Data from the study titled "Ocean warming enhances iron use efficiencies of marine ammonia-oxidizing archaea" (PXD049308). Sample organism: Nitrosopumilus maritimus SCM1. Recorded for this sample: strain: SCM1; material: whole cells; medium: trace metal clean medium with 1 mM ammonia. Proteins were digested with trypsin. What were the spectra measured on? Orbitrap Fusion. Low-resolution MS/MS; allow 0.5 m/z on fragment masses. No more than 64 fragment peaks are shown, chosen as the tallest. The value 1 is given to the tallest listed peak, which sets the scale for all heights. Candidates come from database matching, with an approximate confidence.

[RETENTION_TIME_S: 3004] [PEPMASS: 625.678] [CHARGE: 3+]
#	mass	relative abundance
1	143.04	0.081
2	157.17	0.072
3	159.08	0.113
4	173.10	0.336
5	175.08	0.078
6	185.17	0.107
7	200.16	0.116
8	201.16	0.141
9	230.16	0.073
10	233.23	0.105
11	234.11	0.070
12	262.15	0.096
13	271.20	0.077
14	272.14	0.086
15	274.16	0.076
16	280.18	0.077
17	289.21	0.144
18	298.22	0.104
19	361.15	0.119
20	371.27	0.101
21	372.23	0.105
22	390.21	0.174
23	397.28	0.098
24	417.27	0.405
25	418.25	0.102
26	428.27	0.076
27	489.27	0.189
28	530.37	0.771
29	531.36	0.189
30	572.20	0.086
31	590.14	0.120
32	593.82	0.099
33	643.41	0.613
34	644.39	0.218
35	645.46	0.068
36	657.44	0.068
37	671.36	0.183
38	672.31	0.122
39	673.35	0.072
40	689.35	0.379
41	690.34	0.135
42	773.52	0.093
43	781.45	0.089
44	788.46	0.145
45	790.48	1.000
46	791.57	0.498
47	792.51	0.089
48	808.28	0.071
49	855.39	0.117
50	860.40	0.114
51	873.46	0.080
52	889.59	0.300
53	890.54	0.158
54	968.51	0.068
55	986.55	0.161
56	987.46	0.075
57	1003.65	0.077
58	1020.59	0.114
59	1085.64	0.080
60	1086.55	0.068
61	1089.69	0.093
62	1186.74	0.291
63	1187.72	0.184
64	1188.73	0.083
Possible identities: {"SIC(+57.02)TQVPSLVFLLQNR": 0.99}
Chemical formula: C83H139N23O24S
Monoisotopic mass: 1874.0084 Da
Share of listed intensity explained: 71%
Cleavages seen: 12 of 15
Taxon: Nitrosopumilus maritimus
Stretches of unproven order: S1-I2, T4-V6
Peak identities: 175.08 [y1], 289.21 [y2], 417.27 [y3], 530.37 [y4], 643.41 [y5], 790.48 [y6], 889.59 [y7], 1089.69 [y9], 1186.74 [y10], 593.82 [y10²⁺], 201.16 [b2], 361.15 [b3], 689.35 [b6], 873.46 [b8], 986.55 [b9], 1085.64 [b10], 157.17 [y1-H2O], 271.20 [y2-H2O], 272.14 [y2-NH3], 773.52 [y6-NH3], 572.20 [b5-H2O], 671.36 [b6-H2O], 428.27 [b8-H2O²⁺], 968.51 [b9-H2O], 173.10 [a2], 418.25 [y3+i], 531.36 [y4+i], 644.39 [y5+i], 690.34 [b6+i], 791.57 [y6+i], 890.54 [y7+i], 987.46 [b9+i], 1086.55 [b10+i], 1187.72 [y10+i]